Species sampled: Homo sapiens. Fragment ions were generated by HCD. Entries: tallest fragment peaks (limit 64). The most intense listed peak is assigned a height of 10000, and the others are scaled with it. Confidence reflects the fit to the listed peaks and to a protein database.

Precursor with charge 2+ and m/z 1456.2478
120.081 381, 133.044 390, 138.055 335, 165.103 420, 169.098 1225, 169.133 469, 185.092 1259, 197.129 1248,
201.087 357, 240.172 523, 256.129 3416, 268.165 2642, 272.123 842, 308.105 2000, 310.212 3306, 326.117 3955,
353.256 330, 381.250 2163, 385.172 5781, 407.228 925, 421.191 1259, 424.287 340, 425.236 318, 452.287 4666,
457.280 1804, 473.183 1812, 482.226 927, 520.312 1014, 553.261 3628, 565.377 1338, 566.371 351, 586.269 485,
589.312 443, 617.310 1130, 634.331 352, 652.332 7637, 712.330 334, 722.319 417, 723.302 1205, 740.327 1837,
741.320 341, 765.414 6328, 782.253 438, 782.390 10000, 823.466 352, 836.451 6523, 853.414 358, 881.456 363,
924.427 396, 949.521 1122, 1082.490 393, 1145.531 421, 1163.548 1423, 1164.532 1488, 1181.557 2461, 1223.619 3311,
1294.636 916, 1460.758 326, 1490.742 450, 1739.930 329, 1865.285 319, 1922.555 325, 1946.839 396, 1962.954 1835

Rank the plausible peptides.
#1 [Acetyl]-AAAEPAVLALPNSGAGGAGAPSGTVPVLFC[Carbamidomethyl]F	99%

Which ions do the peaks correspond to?
imm F (120.081), imm C(cam) (133.044), internal-PA (169.098), internal-VP-CO (169.133), b2 (185.092), internal-VP (197.129), internal-AE (201.087), b3 (256.129), internal-PAV (268.165), internal-AAE (272.123), y2-H2O (308.105), internal-PVL (310.212), y2 (326.117), internal-PAVL (381.250), b4 (385.172), internal-LFC[Carbamidomethyl] (421.191), internal-PAVLA (452.287), internal-PVLF (457.280), y3 (473.183), b5 (482.226), b6 (553.261), y4 (586.269), internal-PVLFC[Carbamidomethyl] (617.310), b7 (652.332), b8 (765.414), y6 (782.390), b9 (836.451), y7 (881.456), b10 (949.521), y11 (1223.619), y12 (1294.636), y21 (1962.954)

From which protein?
Isochorismatase domain-containing protein 1 (ISOC1, Q96CN7), residues 2 to 32.